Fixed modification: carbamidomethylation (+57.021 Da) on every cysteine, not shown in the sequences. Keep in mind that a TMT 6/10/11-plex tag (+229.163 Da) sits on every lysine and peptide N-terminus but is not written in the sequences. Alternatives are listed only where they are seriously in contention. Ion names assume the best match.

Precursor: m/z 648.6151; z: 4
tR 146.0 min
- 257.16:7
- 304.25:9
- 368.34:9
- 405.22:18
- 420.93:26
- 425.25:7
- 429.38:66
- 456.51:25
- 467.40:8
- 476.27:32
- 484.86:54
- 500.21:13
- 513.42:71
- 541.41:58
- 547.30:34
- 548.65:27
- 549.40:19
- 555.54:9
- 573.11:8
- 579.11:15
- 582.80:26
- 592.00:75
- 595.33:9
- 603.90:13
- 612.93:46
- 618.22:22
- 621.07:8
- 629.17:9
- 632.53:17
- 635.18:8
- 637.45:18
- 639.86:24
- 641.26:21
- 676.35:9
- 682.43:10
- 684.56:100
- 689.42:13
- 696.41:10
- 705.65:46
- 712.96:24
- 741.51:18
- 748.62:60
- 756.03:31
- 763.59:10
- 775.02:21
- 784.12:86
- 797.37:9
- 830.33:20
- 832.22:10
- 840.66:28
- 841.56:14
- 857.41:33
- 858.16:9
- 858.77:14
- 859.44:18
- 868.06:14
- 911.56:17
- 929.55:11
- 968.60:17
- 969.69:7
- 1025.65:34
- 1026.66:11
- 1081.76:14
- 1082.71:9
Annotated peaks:
* 257.16 = b3++
* 304.25 = y2
* 405.22 = y3
* 429.38 = y9++
* 476.27 = y4
* 513.42 = b3
* 547.30 = y5
* 612.93 = y14++
* 618.22 = y6
* 641.26 = y15++
* 689.42 = y7
* 705.65 = y16++
* 712.96 = b13++
* 741.51 = b5
* 748.62 = b14++
* 756.03 = y17++
* 775.02 = b15-H2O++
* 784.12 = b15++
* 840.66 = b6
* 841.56 = b6 M+1
* 857.41 = y9
* 911.56 = b7
* 968.60 = b8
* 969.69 = b8 M+1
* 1025.65 = y11
* 1026.66 = y11 M+1
* 1081.76 = b9
* 1082.71 = b9 M+1
Likeliest peptide: VALDIVAGLTQGGAAPAPAAAAATER, probability 0.99
Monoisotopic mass: 2590.4282 Da; Error: +1.2 ppm; Explained intensity: 53%; Bonds covered: 19 of 25; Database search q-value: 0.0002; Protein: NAD(P) transhydrogenase, mitochondrial (PAPYR_8461, B0F474)

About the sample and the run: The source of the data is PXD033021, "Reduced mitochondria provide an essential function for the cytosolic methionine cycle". Material from Paratrimastix pyriformis was analysed. Sample conditions: material: cells; tmt channels: differential centrifugation subcellular fractions (LOPIT). The sample was digested using trypsin. Recorded with CID fragmentation (instrument: Orbitrap Fusion). Fragment tolerance: 0.5 m/z.